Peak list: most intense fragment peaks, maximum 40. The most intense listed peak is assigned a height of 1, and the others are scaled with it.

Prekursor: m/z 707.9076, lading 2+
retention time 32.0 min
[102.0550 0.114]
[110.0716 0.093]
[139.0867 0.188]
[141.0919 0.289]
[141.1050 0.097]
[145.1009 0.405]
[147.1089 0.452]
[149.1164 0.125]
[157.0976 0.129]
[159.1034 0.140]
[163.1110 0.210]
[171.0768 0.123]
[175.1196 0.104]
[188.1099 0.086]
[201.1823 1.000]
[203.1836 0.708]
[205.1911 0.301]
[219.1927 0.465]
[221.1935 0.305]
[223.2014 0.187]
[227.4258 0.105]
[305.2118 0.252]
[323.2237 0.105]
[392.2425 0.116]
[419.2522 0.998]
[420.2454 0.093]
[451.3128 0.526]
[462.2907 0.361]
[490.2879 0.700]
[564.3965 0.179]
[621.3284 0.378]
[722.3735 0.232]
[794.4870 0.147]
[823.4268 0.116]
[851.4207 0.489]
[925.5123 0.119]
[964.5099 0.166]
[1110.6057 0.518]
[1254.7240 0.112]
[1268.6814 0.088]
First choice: (itraq8)-NAMTELK(itraq8)
Certainty: very high, 99%
Chemical formula: C47[13C]14H107N15[15N]2O18S
Calculated mass: 1413.8111 Da
Mass error: -7.4 ppm
Bond coverage: 6 of 6
Measured neutral mass: 1413.801 Da
Order taken from the database: none
Fragment matches: 102.06: Imm-E | 305.21: whole tag | 419.25: b1 | 451.31: y1 | 462.29: a2 | 490.29: b2 | 564.40: y2 | 621.33: b3 | 722.37: b4 | 794.49: y4 | 823.43: a5 | 851.42: b5 | 925.51: y5 | 964.51: b6

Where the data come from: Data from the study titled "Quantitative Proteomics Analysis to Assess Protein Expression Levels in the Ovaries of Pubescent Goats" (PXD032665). In terms of species, the sample is from Capra hircus. The protein sample was treated with trypsin for digestion. Spectra from Q Exactive HF.